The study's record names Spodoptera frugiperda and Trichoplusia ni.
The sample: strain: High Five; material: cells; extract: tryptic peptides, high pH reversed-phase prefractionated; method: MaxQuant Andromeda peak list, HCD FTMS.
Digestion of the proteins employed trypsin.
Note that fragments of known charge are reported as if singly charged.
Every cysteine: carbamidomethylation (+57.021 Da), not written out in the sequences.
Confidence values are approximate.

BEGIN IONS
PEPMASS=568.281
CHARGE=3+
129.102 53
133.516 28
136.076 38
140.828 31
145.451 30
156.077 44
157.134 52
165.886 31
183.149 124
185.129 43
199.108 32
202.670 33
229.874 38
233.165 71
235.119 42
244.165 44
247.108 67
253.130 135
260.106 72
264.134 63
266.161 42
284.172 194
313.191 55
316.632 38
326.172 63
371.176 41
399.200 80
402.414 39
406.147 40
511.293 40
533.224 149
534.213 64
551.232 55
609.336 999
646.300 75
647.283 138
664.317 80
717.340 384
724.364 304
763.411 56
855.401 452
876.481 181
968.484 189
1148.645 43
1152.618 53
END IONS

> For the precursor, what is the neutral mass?
Applying (m/z − 1.00728) × 3 yields 1701.821 Da.

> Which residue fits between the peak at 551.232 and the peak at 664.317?
The residue mass of leucine or isoleucine (L/I) is 113.084, which matches the gap of 113.085.

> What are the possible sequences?
1) QYMQLAIMDPLDHK [0.99]

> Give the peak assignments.
y2 (284.172) | y3 (399.200) | y5 (609.336) | y6 (724.364) | y7 (855.401) | y8 (968.484) | y10 (1152.618) | b4 (551.232) | b5 (664.317) | y1-18 (129.102) | y2-18 (266.161) | b3-17 (406.147) | b4-18 (533.224) | b5-18 (646.300) | b5-17 (647.283) | b6-18 (717.340) | a2 (264.134) | internal-LA-28 (157.134) | internal-LA (185.129) | internal-MQ (260.106) | internal-DPL (326.172) | immonium Y (136.076)

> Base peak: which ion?
Peak m/z 609.336 -> y5: the last 5 residues (PLDHK), charge 1+.